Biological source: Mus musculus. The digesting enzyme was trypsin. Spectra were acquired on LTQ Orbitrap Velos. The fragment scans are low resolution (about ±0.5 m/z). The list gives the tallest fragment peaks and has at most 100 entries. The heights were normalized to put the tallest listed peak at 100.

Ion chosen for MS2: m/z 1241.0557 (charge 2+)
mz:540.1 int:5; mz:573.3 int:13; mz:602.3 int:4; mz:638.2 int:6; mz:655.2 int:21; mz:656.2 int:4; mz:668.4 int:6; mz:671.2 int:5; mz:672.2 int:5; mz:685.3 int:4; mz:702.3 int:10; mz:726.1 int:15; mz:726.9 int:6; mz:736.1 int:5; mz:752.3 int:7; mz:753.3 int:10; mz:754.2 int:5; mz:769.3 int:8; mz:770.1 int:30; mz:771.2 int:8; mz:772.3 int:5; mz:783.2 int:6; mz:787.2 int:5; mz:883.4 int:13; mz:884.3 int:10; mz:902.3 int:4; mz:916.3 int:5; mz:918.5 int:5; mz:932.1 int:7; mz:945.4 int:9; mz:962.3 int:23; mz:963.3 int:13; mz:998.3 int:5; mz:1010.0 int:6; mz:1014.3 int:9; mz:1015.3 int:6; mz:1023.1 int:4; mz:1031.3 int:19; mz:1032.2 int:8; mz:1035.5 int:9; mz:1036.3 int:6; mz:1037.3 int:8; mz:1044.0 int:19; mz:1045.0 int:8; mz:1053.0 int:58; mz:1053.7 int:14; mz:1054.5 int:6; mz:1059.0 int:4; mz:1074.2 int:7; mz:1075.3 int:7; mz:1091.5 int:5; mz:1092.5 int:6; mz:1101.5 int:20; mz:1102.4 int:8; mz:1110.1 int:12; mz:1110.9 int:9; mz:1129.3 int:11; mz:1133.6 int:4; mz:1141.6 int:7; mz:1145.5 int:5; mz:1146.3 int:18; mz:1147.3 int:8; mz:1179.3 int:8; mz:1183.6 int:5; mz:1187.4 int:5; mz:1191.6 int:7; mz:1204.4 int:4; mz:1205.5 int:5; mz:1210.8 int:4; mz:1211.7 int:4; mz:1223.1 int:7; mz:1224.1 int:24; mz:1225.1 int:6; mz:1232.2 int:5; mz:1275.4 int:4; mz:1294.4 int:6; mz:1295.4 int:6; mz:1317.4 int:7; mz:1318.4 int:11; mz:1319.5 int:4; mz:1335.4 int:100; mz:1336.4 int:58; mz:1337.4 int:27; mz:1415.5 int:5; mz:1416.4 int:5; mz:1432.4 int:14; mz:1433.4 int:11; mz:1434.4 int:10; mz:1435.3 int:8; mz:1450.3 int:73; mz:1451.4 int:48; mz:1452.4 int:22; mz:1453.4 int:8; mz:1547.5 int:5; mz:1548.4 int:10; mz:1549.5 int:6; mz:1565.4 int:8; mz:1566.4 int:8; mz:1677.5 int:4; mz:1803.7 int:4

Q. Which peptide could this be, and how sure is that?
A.
1) VYNPQNAEDDMIEMEEERLR (secure)

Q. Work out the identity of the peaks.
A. 573.3 [y4], 602.3 [b5], 685.3 [y5-NH3], 702.3 [y5], 726.1 [y11²⁺], 769.3 [b7-H2O], 770.1 [b7-NH3], 771.2 [b7-NH3 isotope], 783.2 [y12²⁺], 787.2 [b7], 883.4 [y14²⁺], 916.3 [b8], 945.4 [y7-NH3], 962.3 [y7], 963.3 [y7 isotope], 1014.3 [b9-NH3], 1015.3 [b9-NH3 isotope], 1031.3 [b9], 1032.2 [b9 isotope], 1044.0 [y17-H2O²⁺], 1053.0 [y17²⁺], 1091.5 [y8], 1110.1 [y18²⁺], 1129.3 [b10-NH3], 1146.3 [b10], 1147.3 [b10 isotope], 1187.4 [y9-NH3], 1191.6 [y19²⁺], 1204.4 [y9], 1335.4 [y10], 1336.4 [y10 isotope], 1450.3 [y11], 1451.4 [y11 isotope], 1547.5 [y12-H2O]

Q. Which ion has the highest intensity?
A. The ion y10 gives the peak at m/z 1335.4; it corresponds to the last 10 residues (MIEMEEERLR), charge 1+.

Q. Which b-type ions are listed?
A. b5, b7, b8, b9 and b10.